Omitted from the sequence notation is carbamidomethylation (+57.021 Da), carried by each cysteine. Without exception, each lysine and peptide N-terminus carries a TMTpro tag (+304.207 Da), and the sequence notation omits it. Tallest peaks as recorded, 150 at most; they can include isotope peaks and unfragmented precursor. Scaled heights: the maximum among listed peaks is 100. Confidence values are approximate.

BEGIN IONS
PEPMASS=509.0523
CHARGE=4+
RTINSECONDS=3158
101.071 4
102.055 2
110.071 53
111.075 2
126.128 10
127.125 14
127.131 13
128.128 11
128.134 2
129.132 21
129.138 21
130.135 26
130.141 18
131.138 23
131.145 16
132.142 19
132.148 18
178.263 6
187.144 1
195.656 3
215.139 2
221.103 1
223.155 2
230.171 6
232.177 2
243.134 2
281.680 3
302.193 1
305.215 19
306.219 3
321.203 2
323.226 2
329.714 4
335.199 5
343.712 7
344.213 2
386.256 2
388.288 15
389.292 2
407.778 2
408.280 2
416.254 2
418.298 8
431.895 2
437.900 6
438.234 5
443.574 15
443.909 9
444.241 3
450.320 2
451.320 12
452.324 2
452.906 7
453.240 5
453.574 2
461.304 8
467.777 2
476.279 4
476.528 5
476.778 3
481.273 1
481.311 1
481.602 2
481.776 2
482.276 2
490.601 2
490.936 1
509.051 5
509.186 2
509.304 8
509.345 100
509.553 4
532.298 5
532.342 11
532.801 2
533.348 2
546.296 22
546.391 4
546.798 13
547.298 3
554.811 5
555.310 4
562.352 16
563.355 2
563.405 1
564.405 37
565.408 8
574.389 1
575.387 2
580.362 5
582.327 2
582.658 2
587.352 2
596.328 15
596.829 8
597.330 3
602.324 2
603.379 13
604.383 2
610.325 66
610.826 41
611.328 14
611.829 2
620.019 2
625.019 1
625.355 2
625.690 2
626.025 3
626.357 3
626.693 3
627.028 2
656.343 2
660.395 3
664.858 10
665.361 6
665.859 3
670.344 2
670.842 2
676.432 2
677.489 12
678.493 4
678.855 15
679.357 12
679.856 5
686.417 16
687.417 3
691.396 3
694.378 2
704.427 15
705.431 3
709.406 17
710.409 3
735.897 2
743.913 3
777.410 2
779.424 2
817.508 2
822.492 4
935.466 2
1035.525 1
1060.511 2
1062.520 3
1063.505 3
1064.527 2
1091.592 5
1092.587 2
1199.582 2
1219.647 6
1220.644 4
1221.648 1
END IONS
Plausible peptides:
  LREQMEQHLKL, probability 0.99
Formula: C77[13C]14H155N21[15N]4O24S; Calculated monoisotopic mass: 2032.1749 Da; Mass error: +2.6 ppm; Explained intensity: 58%; Bonds covered: 7 of 10; Taxon: Mus musculus; Measured neutral mass: 2032.180 Da; Stretches of unproven order: R2-Q4, K10-L11
Annotation: imm. Q at 101.071; imm. E at 102.055; imm. H at 110.071; imm. H iso1 at 111.075; reporter at 126.128; reporter at 127.125; reporter at 127.131; reporter at 128.128; reporter at 128.134; reporter at 129.132; reporter at 129.138; reporter at 130.135; reporter at 130.141; reporter at 131.138; reporter at 131.145; reporter at 132.142; reporter at 132.148; intact tag at 305.215; intact tag iso1 at 306.219; b3-17^2+ at 343.712; b3-17^2+ iso1 at 344.213; y4^2+ at 407.778; y4^2+ iso1 at 408.280; b4^2+ at 416.254; b1 at 418.298; b8^3+ at 452.906; b8^3+ iso1 at 453.240; b8^3+ iso2 at 453.574; b5^2+ at 481.776; b5^2+ iso1 at 482.276; b9^3+ at 490.601; b9^3+ iso1 at 490.936; prec^4+ at 509.051; prec^4+ iso1 at 509.304; prec^4+ iso2 at 509.553; b6^2+ at 546.296; y2-18 at 546.391; b6^2+ iso1 at 546.798; b6^2+ iso2 at 547.298; y2 at 564.405; y2 iso1 at 565.408; b7^2+ at 610.325; b7^2+ iso1 at 610.826; b7^2+ iso2 at 611.328; b7^2+ iso3 at 611.829; b8-17^2+ at 670.344; b8-17^2+ iso1 at 670.842; y3 at 677.489; y3 iso1 at 678.493; b8^2+ at 678.855; b8^2+ iso1 at 679.357; b8^2+ iso2 at 679.856; b3-17 at 686.417; b3-17 iso1 at 687.417; b6 at 1091.592; b6 iso1 at 1092.587; b7 at 1219.647; b7 iso1 at 1220.644; b7 iso2 at 1221.648

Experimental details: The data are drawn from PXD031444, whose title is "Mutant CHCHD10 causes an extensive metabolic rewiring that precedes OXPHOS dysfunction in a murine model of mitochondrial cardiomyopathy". Sample organism: Mus musculus. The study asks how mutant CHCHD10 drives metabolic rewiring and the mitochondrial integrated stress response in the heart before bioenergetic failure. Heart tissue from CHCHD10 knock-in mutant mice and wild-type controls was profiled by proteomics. Sample conditions: material: heart. The digestion used trypsin. The mass spectrometer used was Orbitrap Fusion Lumos, with HCD as the fragmentation method.